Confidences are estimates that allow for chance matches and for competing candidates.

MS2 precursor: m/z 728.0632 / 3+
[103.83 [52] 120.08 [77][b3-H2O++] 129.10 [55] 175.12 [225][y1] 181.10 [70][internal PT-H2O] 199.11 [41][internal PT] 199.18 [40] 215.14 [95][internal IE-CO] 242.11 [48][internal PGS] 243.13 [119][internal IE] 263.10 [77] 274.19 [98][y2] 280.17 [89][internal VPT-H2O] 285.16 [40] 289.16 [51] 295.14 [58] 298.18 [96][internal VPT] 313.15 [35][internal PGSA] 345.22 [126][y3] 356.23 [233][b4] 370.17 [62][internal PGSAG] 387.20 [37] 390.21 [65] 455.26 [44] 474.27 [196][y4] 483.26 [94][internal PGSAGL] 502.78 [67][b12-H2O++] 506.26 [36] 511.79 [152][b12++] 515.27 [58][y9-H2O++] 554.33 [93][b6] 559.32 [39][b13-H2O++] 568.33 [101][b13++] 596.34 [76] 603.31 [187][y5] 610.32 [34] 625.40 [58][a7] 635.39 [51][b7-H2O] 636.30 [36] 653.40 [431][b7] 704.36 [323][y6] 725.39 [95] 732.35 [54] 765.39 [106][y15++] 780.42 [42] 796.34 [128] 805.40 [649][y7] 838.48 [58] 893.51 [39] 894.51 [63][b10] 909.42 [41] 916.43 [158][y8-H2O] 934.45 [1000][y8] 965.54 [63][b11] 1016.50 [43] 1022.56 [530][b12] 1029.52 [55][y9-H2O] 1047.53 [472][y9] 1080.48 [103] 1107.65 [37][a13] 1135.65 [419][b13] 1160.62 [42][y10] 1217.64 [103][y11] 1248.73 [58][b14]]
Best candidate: KAGVPTVPGSAGLIETTEEAVR, probability 0.99
Modifications: none; Molecular formula: C94H160N26O33; Precursor error: +1.7 ppm; Matched intensity: 84%; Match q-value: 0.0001
Probable co-eluting peptide: FDIGNLC(cam)M(ox)VTGGR, 2+, precursor 728.34. Ions: 263.10 (b2), 289.16 (y3), 390.21 (y4), 796.34 (y7), 909.42 (y8), 1080.48 (y10)

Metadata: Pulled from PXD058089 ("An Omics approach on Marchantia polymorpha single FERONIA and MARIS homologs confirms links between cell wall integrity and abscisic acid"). The sample was taken from Marchantia polymorpha. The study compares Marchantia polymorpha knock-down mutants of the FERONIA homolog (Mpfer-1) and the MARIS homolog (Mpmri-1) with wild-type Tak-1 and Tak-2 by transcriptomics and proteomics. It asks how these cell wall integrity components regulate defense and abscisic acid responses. The sample: run type: fraction series; material: thallus with rhizoids; pooled conditions: Tak-1, Tak-2, Mpfer-1, Mpmri-1; extract: strong cation exchange fractionation; fraction: SCX fraction 7. Digest: trypsin. Which instrument and fragmentation? Q Exactive Plus and HCD.